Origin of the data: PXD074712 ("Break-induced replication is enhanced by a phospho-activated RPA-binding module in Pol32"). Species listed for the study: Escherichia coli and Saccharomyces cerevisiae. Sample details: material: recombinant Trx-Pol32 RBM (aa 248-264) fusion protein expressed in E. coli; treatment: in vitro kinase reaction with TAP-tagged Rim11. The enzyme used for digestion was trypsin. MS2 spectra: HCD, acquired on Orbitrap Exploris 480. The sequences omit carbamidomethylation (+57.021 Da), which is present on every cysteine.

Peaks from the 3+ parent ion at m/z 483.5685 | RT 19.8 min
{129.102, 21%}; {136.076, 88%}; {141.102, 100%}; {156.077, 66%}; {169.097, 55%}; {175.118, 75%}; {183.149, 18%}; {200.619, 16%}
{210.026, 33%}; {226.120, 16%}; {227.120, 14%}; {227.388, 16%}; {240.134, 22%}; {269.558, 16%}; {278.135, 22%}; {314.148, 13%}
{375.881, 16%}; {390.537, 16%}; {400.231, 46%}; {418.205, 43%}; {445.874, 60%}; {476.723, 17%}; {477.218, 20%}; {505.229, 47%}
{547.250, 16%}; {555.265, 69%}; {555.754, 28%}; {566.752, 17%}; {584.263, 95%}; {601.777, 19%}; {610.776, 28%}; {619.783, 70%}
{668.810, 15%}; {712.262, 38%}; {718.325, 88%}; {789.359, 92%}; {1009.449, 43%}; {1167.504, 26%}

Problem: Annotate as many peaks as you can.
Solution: 175.12 is y1+ +R | 418.21 is y3+ +QD | 555.27 is y4+ +H | 278.14 is y4++ | 718.33 is y5+ +Y | 789.36 is y6+ +A | 476.72 is y7++ +Y | 1009.45 is y8+ +G | 505.23 is y8++ | 555.75 is y9++ +T | 1167.50 is y10+ +G | 584.26 is y10++ | 619.78 is y11++ +A | 445.87 is y12+++ +P | 610.78 is y11-H2O++ | 183.15 is a2+ | 141.10 is int. PA-CO | 169.10 is int. PA | 226.12 is int. PAG | 547.25 is int. PAGTGY | 136.08 is immonium Y

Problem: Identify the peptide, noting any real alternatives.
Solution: IPAGTGYAYHQDR [99%]